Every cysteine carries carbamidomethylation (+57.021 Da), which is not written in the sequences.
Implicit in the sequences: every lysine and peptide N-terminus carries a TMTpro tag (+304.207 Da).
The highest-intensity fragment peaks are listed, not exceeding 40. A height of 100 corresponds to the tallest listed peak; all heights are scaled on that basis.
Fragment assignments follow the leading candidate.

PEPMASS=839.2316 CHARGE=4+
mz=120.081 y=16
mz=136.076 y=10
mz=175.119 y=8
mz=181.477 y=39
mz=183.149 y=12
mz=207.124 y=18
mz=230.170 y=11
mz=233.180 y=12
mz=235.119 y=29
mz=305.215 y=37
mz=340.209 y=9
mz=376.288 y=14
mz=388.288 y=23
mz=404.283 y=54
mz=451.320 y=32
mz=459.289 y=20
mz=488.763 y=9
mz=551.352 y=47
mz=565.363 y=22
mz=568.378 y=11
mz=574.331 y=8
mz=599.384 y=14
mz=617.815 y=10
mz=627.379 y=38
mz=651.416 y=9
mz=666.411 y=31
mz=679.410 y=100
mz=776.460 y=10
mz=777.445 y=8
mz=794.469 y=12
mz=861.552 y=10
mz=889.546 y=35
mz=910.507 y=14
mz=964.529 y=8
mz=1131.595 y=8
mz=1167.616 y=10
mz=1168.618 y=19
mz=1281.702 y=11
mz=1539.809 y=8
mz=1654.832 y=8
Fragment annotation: 451.320 y1 +K; 565.363 y2 +N; 666.411 y3 +T; 794.469 y4 +Q; 1131.595 y7 +SSY; 404.283 b1 +V; 551.352 b2 +F; 679.410 b3 +Q; 776.460 b4 +P; 889.546 b5 +L; 777.445 y4-NH3; 376.288 a1; 651.416 a3; 861.552 a5; 207.124 PH-CO internal; 235.119 PH internal; 910.507 PHENK internal; 120.081 imm. F; 136.076 imm. Y; 305.215 cleaved tag
Possible peptides:
  VFQPLPHENKPLTLSSYQTNK - 0.99
Chemical formula: C135[13C]21H248N32[15N]6O42
Calculated mass: 3352.8965 Da
Mass error: +0.2 ppm
Intensity explained: 64%
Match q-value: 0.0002
Protein's organism: Mus musculus

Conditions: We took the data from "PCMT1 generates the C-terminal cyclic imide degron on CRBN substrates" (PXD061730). The study's record names Homo sapiens and Mus musculus. The sample: run type: fraction series; material: hippocampus; tmt channels: wild type and Crbn knockout mice (4 each); fraction: 10. Digestion was done with trypsin. Fragment spectra were generated by HCD and measured on Orbitrap Eclipse.